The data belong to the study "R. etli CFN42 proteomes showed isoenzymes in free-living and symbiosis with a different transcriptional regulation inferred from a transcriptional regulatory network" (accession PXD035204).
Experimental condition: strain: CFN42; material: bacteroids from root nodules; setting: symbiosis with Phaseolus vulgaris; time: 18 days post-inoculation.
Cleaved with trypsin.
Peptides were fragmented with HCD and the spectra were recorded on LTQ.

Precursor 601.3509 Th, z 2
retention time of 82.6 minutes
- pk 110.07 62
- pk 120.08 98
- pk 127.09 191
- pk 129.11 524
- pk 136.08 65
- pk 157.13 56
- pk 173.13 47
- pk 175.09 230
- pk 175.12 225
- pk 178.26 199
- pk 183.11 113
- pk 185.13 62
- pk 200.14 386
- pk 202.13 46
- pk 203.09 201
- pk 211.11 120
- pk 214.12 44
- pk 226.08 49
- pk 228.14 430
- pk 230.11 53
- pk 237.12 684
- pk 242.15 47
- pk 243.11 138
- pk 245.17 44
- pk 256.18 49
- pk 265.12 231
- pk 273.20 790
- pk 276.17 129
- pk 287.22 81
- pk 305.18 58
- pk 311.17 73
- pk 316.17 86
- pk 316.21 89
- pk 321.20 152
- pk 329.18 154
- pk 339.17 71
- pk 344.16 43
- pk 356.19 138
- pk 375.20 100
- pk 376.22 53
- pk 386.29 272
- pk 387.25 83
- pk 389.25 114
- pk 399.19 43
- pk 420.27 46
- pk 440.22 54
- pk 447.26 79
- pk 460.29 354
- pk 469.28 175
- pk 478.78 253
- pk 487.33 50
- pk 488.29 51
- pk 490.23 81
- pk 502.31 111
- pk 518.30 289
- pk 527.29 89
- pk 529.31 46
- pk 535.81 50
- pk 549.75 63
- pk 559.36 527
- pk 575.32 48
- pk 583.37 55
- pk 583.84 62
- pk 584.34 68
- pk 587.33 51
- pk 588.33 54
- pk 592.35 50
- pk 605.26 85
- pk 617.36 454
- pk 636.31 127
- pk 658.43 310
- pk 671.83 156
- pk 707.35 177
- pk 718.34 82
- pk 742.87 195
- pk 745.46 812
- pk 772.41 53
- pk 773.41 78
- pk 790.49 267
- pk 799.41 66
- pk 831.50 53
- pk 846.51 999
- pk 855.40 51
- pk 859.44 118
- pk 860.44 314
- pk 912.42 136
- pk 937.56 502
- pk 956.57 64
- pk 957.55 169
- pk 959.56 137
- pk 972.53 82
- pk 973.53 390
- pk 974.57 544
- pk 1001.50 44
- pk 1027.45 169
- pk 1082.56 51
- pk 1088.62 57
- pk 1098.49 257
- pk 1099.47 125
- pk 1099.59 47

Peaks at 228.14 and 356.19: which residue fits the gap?
The residue mass of glutamine (Q) is 128.06, which matches the gap of 128.05.

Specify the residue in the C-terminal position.
That is arginine (R).

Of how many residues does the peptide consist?
11 residues long.

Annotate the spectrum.
y(1) (175.12), a(2) (200.14), b(2)-NH3 (211.11), b(2) (228.14), y(2) (276.17), y(6)-NH3++ (321.20), b(3)-NH3 (339.17), int. NQT (344.16), b(3) (356.19), y(3) (389.25), b(4)-NH3 (440.22), y(4) (460.29), y(9)-H2O++ (478.78), y(10)-H2O++ (535.81), y(5) (559.36), parent-H2O++ (592.35), y(6) (658.43), y(7) (745.46), y(8) (846.51), y(9)-NH3 (957.55), y(9) (974.57), y(10) (1088.62)

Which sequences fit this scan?
LNQTSVVALTR - 0.99